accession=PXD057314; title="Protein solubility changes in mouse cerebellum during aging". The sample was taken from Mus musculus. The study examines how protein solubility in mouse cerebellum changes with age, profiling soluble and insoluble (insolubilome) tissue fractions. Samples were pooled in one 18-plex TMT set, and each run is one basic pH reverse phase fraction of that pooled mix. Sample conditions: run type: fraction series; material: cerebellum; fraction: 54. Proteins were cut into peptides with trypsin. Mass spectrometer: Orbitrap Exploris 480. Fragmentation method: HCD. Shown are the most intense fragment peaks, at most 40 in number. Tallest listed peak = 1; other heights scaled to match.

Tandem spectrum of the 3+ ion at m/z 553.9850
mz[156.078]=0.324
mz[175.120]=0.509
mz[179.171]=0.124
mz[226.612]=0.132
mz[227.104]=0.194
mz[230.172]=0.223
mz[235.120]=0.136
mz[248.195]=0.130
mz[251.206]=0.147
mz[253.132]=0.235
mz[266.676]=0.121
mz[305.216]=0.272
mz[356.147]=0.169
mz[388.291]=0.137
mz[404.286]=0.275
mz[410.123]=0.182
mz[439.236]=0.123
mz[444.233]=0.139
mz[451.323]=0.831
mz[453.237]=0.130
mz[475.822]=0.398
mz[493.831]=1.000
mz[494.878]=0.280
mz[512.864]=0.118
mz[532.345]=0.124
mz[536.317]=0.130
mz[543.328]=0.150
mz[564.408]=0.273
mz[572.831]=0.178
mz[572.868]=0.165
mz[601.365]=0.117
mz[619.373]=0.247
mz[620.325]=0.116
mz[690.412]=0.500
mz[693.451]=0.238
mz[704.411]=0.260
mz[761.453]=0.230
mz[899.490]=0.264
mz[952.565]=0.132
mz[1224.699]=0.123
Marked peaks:
156.078,y1 +H
253.132,y2 +P
899.490,y9
404.286,b1 +(+304.21)-V
532.345,b2 +Q
619.373,b3 +S
690.412,b4 +A
761.453,b5 +A
543.328,b8 2+ +PAR
704.411,b12 2+
235.120,y2-H2O
620.325,y13-NH3 2+
601.365,b3-H2O
305.216,intact tag
Candidate sequences:
#1 (+304.21)-VQSAAPARPGPAPH	very high, 99%
Bonds covered: 8 of 13 | Source protein: Eukaryotic translation initiation factor 4 gamma 1 (Eif4g1, Q6NZJ6) | Order not fixed by the main ion series: P6-R8, P9-A12